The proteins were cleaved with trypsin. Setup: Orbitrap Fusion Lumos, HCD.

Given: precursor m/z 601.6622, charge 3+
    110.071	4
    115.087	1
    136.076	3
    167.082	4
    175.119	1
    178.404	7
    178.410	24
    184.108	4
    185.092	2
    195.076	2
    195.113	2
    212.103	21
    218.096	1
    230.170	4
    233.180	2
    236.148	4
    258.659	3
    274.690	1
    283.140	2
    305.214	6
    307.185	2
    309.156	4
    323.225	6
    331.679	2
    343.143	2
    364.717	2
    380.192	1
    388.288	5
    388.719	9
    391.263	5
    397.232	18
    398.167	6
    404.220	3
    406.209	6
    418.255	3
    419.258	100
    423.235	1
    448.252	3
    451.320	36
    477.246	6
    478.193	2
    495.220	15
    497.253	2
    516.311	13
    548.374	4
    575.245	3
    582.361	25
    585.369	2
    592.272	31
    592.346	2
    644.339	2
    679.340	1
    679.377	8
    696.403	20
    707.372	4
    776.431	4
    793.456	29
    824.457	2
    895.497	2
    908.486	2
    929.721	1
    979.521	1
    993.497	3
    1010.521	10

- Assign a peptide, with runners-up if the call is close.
  1) [TMTpro]-NPPPNADPNMK[TMTpro] (almost certain, 99%)

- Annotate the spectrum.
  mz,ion
451.320,y1 +K[TMTpro]
582.361,y2 +M
696.403,y3 +N
793.456,y4 +P
397.232,y4(2+)
908.486,y5 +D
979.521,y6 +A
644.339,y9(2+) +PPN
419.258,b1 +[TMTpro]-N
516.311,b2 +P
824.457,b5 +PPN
895.497,b6 +A
1010.521,b7 +D
679.377,y3-17
776.431,y4-17
388.719,y4-17(2+)
993.497,b7-17
391.263,a1
585.369,a3
184.108,int(PN-28)
195.113,int(PP)
212.103,int(PN)
283.140,int(PNA)
309.156,int(PPN)
343.143,int(PNM)
380.192,int(PPNA)
398.167,int(PNAD)
406.209,int(PPPN)
477.246,int(PPPNA)
495.220,int(PPNAD)
592.272,int(PPPNAD)
305.214,cleaved tag

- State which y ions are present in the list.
  y1, y2, y3, y4, y5, y6 and y9.